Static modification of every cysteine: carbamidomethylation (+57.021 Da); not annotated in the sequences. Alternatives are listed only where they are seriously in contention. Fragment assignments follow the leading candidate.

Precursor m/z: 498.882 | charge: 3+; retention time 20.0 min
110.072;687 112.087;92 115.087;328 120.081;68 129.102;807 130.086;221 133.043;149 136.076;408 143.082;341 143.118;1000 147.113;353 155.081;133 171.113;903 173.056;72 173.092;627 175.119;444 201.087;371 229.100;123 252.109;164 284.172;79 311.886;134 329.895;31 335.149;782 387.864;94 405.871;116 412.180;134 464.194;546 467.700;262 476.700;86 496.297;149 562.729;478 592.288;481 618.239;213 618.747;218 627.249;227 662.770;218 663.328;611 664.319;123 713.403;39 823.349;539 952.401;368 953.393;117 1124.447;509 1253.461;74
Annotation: y1 (175.119); y2 (335.149); y3 (464.194); y4 (592.288); y5 (663.328); y6 (823.349); y6 2+ (412.180); y7 (952.401); y7 2+ (476.700); y9 (1124.447); y9 2+ (562.729); y10 2+ (627.249); y11 2+ (662.770); b2 (171.113); y7-H2O 2+ (467.700); y10-H2O 2+ (618.239); a2 (143.118); AA-CO internal (115.087); AA internal (143.082); GD internal (173.056); AE-CO internal (173.092); AE internal (201.087); imm R-NH3 (112.087); imm C(cam) (133.043)
Proposed peptides:
1) VAAEGDECAKECR - 0.99
Molecular formula: C57H95N19O24S2
Theoretical neutral mass: 1493.6239 Da
Share of listed intensity explained: 70%
Bond coverage: 10 of 12
Precursor neutral mass: 1493.624 Da
Order not shown by the fragments: V1-A2, G5-D6

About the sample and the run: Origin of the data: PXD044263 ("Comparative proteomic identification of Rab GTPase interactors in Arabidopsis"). The sample derives from Arabidopsis thaliana. Recorded for this sample: strain: Col-0; material: roots; treatment: naphthyl acetic acid; dose: 5 µM; time: 3 days after treatment (17 days growth); medium: 0.3x Murashige and Skoog, 1% sucrose, liquid; extract: anti-GFP co-immunoprecipitation of crosslinked microsomes. Peptides were generated by digestion with trypsin. Instrument | Q Exactive.